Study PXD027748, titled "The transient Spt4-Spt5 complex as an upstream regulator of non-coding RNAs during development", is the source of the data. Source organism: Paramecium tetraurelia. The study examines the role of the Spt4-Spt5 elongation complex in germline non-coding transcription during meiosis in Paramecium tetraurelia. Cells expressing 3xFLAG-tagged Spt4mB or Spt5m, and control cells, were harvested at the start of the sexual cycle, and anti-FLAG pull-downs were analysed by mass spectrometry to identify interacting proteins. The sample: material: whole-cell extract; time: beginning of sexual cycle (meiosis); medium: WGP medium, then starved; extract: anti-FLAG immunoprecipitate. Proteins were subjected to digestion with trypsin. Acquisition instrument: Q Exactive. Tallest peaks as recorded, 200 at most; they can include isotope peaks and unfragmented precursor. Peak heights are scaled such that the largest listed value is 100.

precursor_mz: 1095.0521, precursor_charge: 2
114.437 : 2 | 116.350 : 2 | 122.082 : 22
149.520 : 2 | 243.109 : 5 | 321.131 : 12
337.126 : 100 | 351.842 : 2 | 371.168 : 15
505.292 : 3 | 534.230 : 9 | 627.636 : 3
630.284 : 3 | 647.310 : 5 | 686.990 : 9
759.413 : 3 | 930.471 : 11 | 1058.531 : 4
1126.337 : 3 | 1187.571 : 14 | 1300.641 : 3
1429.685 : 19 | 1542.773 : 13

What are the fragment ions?
759.413 → y(6)
930.471 → y(8)
1058.531 → y(9)
1187.571 → y(10)
1300.641 → y(11)
1429.685 → y(12)
1542.773 → y(13)
243.109 → b(2)
371.168 → b(3)
534.230 → b(4)
647.310 → b(5)
630.284 → b(5)-NH3

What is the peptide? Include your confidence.
NQQYLIELEQGNTQLQNR (prob. 99%)

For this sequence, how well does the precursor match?
m/z calculated: 1095.0509. Resulting error: +1.1 ppm.

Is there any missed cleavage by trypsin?
Zero missed sites.

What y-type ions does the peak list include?
y6, y8, y9, y10, y11, y12 and y13.